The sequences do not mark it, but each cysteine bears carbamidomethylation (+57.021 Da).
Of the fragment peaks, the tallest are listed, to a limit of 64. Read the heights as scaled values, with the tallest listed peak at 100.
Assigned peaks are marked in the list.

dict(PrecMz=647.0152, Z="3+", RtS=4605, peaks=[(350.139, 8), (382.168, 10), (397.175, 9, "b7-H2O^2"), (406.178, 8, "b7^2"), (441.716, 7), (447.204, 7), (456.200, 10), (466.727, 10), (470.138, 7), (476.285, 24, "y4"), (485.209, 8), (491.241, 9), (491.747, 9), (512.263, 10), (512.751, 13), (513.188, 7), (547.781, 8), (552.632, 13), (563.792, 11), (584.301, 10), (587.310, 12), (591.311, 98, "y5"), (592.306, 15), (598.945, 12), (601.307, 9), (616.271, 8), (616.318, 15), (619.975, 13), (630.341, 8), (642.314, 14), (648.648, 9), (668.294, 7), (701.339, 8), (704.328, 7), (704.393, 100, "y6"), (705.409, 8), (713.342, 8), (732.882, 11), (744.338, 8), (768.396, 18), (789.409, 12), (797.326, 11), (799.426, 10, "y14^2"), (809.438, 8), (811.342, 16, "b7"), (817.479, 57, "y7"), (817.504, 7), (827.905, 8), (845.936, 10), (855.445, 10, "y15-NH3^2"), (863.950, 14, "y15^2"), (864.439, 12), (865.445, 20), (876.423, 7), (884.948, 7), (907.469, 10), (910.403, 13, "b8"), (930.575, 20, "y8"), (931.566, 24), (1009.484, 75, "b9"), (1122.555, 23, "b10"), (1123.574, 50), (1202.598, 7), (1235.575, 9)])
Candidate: LVECGHDVVILLDSITR (prob. 99%)
Modified residues: only the fixed ones
Chemical formula: C84H143N23O27S
Monoisotopic mass: 1938.0244 Da
Precursor mass error: -0.3 ppm
Bond coverage: 9 of 16
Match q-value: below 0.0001
Protein match: Transcription termination factor Rho (rho, A0A1M5IP70)
Neutral mass: 1938.024 Da
Stretches of unproven order: L1-V2, C4-D7, S14-R17

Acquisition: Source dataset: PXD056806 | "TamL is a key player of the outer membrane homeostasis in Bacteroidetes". Material from Flavobacterium johnsoniae was analysed. Sample details: medium: CYE medium. The proteins were cleaved with trypsin. Spectra were acquired on timsTOF Pro.